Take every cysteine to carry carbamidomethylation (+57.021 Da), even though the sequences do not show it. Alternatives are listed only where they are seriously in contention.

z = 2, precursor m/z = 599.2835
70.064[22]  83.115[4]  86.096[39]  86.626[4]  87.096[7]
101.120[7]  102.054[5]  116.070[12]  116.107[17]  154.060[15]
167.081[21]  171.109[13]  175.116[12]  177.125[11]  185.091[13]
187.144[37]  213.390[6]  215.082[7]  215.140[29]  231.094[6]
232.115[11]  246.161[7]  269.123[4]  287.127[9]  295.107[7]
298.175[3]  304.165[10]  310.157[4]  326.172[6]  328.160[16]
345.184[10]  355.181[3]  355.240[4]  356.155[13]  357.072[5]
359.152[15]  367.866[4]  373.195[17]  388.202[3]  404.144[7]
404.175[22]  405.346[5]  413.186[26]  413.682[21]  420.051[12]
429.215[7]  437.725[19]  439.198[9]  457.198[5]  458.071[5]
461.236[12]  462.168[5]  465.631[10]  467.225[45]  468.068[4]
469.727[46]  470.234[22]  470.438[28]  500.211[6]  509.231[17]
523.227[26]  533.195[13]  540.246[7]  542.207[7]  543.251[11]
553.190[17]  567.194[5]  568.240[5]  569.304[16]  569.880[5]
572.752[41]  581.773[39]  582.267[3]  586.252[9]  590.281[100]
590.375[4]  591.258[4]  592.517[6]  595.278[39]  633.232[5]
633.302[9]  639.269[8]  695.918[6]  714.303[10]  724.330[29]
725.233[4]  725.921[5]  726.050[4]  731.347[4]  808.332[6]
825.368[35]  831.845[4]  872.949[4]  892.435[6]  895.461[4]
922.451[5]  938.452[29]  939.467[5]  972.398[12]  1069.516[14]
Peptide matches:
1. QMLTEQYER - 99%
PTMs: none
Precursor mass error: +2.4 ppm
Matched intensity: 38%
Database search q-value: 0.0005
Observed mass: 1196.552 Da
Order not shown by the fragments: none
Peak assignments:
175.116: y1
304.165: y2
467.225: y3
595.278: y4
724.330: y5
825.368: y6
413.186: y6 2+
938.452: y7
469.727: y7 2+
1069.516: y8
373.195: b3
731.347: b6
808.332: y6-NH3
355.181: b3-H2O
586.252: b5-NH3
714.303: b6-NH3
232.115: a2
590.281: parent-H2O 2+
359.152: internal TEQ
86.096: immonium L/I
102.054: immonium E

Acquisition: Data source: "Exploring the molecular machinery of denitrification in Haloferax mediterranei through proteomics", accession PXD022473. The origin of the sample is Haloferax mediterranei ATCC 33500. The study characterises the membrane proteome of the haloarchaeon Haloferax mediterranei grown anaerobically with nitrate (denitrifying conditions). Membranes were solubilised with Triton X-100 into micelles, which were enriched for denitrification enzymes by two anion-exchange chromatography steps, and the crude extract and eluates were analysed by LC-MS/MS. Conditions of this sample: strain: R-4 (ATCC 33500); material: membrane fraction (detergent micelles); genotype: wild type; treatment: anaerobic with 50 mM nitrate (denitrifying); time: 6 days anaerobic incubation; medium: 20% salt water with 0.5% yeast extract; extract: Triton X-100 solubilised membrane proteins; method: reversed-phase peptide LC, positive ESI QTOF, Auto MS/MS. The protease used was trypsin. Fragmentation | CID.